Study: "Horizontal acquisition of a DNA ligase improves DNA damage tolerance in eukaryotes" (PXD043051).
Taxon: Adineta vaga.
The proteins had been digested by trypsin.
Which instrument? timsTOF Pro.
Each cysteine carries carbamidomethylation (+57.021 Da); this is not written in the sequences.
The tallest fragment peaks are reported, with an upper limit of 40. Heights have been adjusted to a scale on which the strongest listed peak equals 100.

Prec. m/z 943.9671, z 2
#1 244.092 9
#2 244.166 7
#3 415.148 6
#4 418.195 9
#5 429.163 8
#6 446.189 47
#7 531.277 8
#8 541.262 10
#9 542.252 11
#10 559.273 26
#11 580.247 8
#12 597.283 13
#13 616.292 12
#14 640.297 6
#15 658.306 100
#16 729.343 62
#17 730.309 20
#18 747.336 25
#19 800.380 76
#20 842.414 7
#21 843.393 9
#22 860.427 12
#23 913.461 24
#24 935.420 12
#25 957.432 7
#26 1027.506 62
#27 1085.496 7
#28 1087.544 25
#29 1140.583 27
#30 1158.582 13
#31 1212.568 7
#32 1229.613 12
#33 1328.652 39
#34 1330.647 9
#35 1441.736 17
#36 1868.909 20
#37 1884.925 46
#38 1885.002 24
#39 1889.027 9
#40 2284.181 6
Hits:
* TTNEIGMLNLAAPDSDPK, 0.99
Monoisotopic mass: 1885.9091 Da
Share of listed intensity explained: 80%
Bonds covered: 10 of 17
Measured neutral mass: 1885.920 Da
Stretches of unproven order: T1-E4, P13-D16, P17-K18
Marked peaks: y6 (658.31), y8 (800.38), y10 (1027.51), y7 (729.34), b4 (446.19), y13 (1328.65), y11 (1140.58), b5 (559.27), b7 (747.34), b10 (1087.54), y9 (913.46), b7-NH3 (730.31), y14 (1441.74), b11 (1158.58), b8 (860.43), b6 (616.29), b12 (1229.61), b5-H2O (541.26), int. NE (244.09), b8-NH3 (843.39), a4 (418.20), a5 (531.28), b4-NH3 (429.16), y2 (244.17), b8-H2O (842.41), b9-NH3 (957.43), int. PDSD (415.15), y6-H2O (640.30)